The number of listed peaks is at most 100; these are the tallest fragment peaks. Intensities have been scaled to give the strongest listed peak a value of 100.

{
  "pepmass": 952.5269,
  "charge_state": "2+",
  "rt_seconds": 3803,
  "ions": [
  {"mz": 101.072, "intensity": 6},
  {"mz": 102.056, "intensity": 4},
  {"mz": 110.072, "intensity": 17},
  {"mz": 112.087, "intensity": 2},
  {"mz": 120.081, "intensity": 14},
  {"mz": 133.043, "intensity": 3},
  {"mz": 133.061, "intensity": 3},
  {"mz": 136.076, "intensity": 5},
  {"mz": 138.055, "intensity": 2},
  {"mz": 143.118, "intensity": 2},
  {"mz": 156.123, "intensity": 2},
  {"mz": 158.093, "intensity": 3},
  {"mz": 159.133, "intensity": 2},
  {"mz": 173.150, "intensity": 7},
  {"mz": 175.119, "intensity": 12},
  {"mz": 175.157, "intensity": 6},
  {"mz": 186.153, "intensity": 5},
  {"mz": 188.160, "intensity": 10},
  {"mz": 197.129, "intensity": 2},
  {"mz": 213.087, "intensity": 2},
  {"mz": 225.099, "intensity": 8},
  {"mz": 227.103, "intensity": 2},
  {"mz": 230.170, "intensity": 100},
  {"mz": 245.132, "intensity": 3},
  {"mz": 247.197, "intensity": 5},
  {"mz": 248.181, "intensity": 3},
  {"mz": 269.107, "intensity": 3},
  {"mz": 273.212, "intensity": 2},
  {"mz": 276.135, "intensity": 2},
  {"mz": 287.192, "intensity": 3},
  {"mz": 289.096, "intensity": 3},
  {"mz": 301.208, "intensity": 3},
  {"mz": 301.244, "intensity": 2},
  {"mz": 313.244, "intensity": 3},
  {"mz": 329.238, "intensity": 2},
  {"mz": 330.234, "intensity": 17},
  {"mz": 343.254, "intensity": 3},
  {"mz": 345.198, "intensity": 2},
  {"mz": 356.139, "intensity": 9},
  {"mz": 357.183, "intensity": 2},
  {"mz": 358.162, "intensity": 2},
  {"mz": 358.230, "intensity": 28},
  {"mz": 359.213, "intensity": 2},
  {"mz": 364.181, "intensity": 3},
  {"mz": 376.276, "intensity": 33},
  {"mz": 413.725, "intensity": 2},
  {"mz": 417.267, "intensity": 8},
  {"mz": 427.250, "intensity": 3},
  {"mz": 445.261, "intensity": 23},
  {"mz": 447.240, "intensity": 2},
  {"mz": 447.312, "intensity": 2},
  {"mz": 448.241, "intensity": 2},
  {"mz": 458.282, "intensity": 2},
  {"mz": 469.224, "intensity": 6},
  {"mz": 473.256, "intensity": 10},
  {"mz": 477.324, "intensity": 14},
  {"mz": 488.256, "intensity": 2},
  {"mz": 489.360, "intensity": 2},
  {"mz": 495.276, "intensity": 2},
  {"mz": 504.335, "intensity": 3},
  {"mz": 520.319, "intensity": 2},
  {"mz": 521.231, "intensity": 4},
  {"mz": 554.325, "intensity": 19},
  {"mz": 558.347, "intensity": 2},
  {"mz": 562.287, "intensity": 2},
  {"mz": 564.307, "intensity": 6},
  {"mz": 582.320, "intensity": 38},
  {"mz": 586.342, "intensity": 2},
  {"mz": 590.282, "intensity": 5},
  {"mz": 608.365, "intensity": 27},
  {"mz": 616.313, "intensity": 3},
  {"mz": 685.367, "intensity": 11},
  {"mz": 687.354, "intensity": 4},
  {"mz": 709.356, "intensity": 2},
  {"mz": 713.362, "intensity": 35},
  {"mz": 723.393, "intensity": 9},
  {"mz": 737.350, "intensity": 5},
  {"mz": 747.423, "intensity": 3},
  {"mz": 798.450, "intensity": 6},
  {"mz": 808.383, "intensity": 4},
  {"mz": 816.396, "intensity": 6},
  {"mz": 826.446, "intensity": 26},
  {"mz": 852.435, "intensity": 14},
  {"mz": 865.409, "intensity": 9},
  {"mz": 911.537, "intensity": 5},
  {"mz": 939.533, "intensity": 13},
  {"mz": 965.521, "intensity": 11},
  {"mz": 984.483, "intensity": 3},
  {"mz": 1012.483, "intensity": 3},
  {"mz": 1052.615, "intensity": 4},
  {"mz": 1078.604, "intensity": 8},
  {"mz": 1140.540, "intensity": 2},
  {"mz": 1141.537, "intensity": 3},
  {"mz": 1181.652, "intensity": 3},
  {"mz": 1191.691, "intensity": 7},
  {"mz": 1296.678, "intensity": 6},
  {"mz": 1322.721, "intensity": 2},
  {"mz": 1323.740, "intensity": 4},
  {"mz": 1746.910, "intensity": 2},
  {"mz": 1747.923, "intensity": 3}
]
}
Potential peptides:
1. (+229.16)-QSHMLLIEDMTK(+229.16): 0.99
Modifications: a TMT 6/10/11-plex tag on the N-terminus and a TMT 6/10/11-plex tag on K12
Formula: C77[13C]8H144N18[15N]2O24S2
Calculated monoisotopic mass: 1903.0313 Da
Intensity explained: 71%
Bonds covered: 11 of 11
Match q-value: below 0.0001
From protein: Titin (Ttn, A2ASS6)
Protein's organism: Mus musculus
Order not shown by the fragments: none
Fragment matches:
230.170 → tag ion
582.320 → b(3)
713.362 → b(4)
376.276 → y(1)
358.230 → b(1)
608.365 → y(3)
826.446 → b(5)
445.261 → b(2)
554.325 → a(3)
330.234 → a(1)
110.072 → H immonium
477.324 → y(2)
852.435 → y(5)
939.533 → b(6)
685.367 → a(4)
965.521 → y(6)
723.393 → y(4)
356.139 → int SHM
417.267 → a(2)
225.099 → int SH
1078.604 → y(7)
1191.691 → y(8)
1296.678 → b(9)
564.307 → b(3)-H2O
469.224 → int SHML
798.450 → a(5)
101.072 → Q immonium
911.537 → a(6)
1052.615 → b(7)
102.056 → E immonium
427.250 → b(2)-H2O
269.107 → int HM
245.132 → int ML
1181.652 → b(8)
1322.721 → y(9)
495.276 → int HMLL
358.162 → int IED

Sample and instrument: This sample is of Mus musculus origin. Recorded for this sample: material: skeletal muscle. Digest: trypsin. Data acquired on Q Exactive HF.